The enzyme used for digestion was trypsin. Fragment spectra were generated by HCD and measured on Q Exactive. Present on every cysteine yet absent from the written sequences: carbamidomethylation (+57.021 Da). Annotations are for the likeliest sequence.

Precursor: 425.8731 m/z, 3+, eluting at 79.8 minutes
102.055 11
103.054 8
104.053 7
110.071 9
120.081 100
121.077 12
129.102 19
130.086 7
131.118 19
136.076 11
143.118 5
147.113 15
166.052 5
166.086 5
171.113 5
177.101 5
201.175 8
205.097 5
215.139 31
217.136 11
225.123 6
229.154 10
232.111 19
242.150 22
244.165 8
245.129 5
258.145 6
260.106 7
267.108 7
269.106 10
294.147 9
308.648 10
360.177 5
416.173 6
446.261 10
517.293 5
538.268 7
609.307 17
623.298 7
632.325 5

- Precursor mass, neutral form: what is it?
  The neutral mass is 1274.597 Da, from (m/z − 1.00728) × 3.

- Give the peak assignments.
  147.113 y1, 446.261 y4, 517.293 y5, 632.325 y6, 416.173 b3, 129.102 y1-H2O, 130.086 y1-NH3, 258.145 y2-H2O, 242.150 int AGL, 102.055 imm. E, 104.053 imm. M, 110.071 imm. H, 120.081 imm. F

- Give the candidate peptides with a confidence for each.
  #1 FMHEVDAGLEK [very high]